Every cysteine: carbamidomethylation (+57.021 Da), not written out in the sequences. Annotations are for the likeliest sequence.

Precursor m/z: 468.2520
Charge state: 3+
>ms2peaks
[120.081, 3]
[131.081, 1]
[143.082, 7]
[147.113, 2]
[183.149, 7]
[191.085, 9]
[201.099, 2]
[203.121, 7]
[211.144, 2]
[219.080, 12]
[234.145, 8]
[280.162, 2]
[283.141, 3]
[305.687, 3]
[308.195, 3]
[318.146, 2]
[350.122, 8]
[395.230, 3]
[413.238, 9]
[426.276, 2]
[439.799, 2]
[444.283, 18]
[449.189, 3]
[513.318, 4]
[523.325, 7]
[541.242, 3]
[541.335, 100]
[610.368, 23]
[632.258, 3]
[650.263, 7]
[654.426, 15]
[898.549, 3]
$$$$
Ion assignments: {"y1": 147.11, "y2": 234.15, "y4": 444.28, "y5": 541.34, "y6": 654.43, "b2": 219.08, "b3": 350.12, "b4": 449.19, "b6": 650.26, "y4-H2O": 426.28, "y5-H2O": 523.33, "b6-H2O": 632.26, "a2": 191.09, "int IP-CO": 183.15, "int IP": 211.14, "int IPP": 308.20, "int PPLS": 395.23}
Suggested sequence: SMMVNSVIPPLSK, 0.99
Modifications: none
Chemical formula: C61H107N15O18S2
Theoretical neutral mass: 1401.7360 Da
Precursor error: -1.3 ppm
Share of listed intensity explained: 74%
Bonds covered: 9 of 12
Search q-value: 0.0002
Taxon: Trichoplusia ni
Neutral mass: 1401.734 Da

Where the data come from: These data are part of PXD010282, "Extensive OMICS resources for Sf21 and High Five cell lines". Species listed for the study: Spodoptera frugiperda and Trichoplusia ni. Recorded for this sample: strain: High Five; material: cells; extract: tryptic peptides, high pH reversed-phase prefractionated; method: MaxQuant Andromeda peak list, HCD FTMS. Digestion protease: trypsin. Charge deconvolution was applied to those fragments whose charge was readable.